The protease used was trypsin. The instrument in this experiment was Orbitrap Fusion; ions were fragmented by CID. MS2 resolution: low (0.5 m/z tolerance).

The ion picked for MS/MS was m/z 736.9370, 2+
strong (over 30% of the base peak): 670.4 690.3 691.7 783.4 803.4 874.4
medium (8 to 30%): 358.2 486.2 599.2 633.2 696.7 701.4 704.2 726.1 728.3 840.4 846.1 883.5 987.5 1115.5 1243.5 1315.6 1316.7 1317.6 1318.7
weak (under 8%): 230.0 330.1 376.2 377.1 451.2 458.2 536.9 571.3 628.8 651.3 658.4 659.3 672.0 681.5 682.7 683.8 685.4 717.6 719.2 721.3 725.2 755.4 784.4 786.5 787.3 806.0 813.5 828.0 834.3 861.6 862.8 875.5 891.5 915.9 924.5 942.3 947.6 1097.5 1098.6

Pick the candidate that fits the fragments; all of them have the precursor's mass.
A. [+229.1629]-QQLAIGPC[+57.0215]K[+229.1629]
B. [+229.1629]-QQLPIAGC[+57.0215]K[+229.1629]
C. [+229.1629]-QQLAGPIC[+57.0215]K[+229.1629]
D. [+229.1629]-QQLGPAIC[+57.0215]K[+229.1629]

Pick A, [+229.1629]-QQLAIGPC[+57.0215]K[+229.1629]. Matched fragment ions of the b and y series: 14 for A, 9 for B, 10 for C and 8 for D.

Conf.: 99%
Interpreted peaks:
690.3  y4
783.4  b5
670.4  b4
874.4  y6
803.4  y5
599.2  b3
633.2  y3
486.2  b2
1115.5  y8
840.4  b6
358.2  b1
987.5  y7
376.2  y1
571.3  a3
1097.5  b8
755.4  a5
784.4  b5 iso1
458.2  a2
330.1  a1
875.5  y6 iso1